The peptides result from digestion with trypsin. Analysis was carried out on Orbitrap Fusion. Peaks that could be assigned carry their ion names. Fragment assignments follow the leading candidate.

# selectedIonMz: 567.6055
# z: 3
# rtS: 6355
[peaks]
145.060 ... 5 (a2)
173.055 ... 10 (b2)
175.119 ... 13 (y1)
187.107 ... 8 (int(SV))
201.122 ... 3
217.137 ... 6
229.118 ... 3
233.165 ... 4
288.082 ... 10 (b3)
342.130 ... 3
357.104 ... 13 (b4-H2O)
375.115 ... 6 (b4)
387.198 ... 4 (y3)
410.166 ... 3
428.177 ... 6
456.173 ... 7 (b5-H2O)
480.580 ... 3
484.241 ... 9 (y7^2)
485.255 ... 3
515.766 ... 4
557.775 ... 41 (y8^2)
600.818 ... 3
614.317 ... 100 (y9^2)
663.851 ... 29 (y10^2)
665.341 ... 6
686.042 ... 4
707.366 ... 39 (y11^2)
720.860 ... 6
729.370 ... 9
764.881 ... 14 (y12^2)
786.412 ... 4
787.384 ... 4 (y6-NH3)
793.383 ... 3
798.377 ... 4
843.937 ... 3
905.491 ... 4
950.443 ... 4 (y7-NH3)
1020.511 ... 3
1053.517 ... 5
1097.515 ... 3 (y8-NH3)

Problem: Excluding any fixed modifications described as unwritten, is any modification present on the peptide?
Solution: No modification to report.

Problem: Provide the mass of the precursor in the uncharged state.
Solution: The m/z less the proton mass (1.00728), all multiplied by 3, is 1699.795 Da.

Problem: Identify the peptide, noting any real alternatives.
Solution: DGDSVIFYNFRPDR
ID confidence: firm, 99%

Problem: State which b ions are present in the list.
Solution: b2, b3 and b4.

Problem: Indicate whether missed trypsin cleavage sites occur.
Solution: There are none.

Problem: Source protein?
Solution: 2,3-bisphosphoglycerate-independent phosphoglycerate mutase (gpmI, A0A3E2VEK9, Enterocloster citroniae), residues 250 to 263 (not unique: other genes encoding it, 1).

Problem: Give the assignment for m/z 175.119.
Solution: m/z 175.119 is identified as y1, representing the last residue (R), charge 1+.